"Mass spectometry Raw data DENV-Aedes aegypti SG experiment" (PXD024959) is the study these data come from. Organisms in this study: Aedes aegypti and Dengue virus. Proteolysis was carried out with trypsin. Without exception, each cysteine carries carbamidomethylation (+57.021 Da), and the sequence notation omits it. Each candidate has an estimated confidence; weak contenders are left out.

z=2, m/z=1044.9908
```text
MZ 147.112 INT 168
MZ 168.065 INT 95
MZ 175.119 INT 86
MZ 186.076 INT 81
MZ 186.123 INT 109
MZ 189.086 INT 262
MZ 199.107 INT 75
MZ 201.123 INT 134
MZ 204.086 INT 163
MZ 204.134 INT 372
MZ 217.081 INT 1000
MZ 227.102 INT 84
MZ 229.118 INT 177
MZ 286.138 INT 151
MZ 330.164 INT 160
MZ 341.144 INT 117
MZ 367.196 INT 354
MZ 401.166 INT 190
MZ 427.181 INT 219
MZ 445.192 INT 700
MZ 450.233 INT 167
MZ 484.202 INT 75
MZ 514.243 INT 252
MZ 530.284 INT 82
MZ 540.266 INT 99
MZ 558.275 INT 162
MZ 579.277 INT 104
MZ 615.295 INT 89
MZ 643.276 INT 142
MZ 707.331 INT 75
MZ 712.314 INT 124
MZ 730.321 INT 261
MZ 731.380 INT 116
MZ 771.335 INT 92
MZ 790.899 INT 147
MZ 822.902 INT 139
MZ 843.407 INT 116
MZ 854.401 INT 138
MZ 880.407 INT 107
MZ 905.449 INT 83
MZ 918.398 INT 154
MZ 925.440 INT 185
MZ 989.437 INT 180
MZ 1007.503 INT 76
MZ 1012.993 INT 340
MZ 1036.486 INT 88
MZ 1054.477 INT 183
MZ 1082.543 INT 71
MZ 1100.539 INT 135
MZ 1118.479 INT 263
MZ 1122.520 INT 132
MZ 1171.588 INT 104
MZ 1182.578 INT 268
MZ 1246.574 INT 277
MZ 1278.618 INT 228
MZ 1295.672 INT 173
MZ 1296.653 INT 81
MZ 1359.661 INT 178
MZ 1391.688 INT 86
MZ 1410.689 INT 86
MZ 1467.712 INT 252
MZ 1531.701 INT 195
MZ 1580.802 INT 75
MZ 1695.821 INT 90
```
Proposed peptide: SEIDLGDIKEAFQEM(ox)YGK
Conf.: firm
Competing matches: n/a
Chemical formula: C91H141N21O33S; Monoisotopic mass: 2087.9721 Da; Share of listed intensity explained: 81%; Bonds covered: 15 of 17; Measured neutral mass: 2087.967 Da
Fragment matches:
147.112 y1
186.123 y2-H2O
189.086 a2
201.123 internal-ID-CO
204.134 y2
217.081 b2
229.118 internal-ID
286.138 internal-DLG
330.164 b3
367.196 y3
401.166 internal-DLGD
427.181 b4-H2O
445.192 b4
450.233 y4-CH4SO
530.284 a5
540.266 b5-H2O
558.275 b5
579.277 y5-CH4SO
615.295 b6
643.276 y5
707.331 y6-CH4SO
712.314 b7-H2O
730.321 b7
771.335 y6
790.899 y14-CH4SO²⁺
822.902 y14²⁺
843.407 b8
854.401 y7-CH4SO
880.407 y15²⁺
918.398 y7
925.440 y8-CH4SO
989.437 y8
1012.993 prec-CH4SO²⁺
1036.486 prec-NH3²⁺
1054.477 y9-CH4SO
1082.543 b10-H2O
1100.539 b10
1118.479 y9
1171.588 b11
1182.578 y10-CH4SO
1246.574 y10
1359.661 y11
1410.689 y12-CH4SO
1467.712 y13-CH4SO
1531.701 y13
1695.821 y15-CH4SO